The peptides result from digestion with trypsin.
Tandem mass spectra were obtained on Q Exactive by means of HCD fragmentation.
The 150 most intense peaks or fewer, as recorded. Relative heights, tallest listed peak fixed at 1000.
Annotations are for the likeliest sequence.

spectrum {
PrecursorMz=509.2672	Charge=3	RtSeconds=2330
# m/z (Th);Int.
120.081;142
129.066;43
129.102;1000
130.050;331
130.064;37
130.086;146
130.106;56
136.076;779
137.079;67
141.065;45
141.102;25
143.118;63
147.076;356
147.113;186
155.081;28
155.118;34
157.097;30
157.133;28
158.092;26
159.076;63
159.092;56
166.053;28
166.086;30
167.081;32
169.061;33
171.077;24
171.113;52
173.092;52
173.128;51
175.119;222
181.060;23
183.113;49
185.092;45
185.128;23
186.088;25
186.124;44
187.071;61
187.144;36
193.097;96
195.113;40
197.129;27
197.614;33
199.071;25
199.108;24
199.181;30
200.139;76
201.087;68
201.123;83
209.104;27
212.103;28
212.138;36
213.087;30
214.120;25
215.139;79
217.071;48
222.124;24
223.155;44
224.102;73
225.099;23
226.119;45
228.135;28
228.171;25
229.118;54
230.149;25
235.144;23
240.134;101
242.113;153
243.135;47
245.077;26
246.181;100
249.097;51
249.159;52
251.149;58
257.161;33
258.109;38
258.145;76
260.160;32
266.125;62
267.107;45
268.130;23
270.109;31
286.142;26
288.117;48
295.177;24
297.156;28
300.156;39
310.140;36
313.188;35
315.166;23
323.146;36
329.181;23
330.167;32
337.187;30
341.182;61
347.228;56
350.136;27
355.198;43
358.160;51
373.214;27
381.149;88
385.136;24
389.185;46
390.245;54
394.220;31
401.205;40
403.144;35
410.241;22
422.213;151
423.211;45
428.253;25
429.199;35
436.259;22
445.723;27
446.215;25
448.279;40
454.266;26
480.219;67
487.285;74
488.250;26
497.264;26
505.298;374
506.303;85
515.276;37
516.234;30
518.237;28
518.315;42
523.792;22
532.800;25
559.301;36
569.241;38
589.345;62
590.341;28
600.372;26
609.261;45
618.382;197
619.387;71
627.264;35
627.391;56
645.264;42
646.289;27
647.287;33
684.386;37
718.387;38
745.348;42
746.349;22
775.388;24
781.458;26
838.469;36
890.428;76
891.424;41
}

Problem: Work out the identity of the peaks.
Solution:
147.113	y1 +K
246.181	y2 +V
347.228	y3 +T
448.279	y4 +T
505.298	y5 +G
618.382	y6 +L
838.469	y8 +GY
389.185	b3 +MKE
488.250	b4 +V
745.348	b7 +AEG
129.102	y1-H2O
130.086	y1-NH3
228.171	y2-H2O
487.285	y5-H2O
600.372	y6-H2O
186.088	b3-H2O^2+
258.109	AEG internal
300.156	EVA internal
350.136	EGY internal
428.253	KEVA internal
429.199	EVAE internal
136.076	Imm-Y
137.079	Imm-Y isotope
506.303	y5 isotope
619.387	y6 isotope
746.349	b7 isotope

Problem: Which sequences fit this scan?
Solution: MKEVAEGYLGTTVK
Match probability: 0.99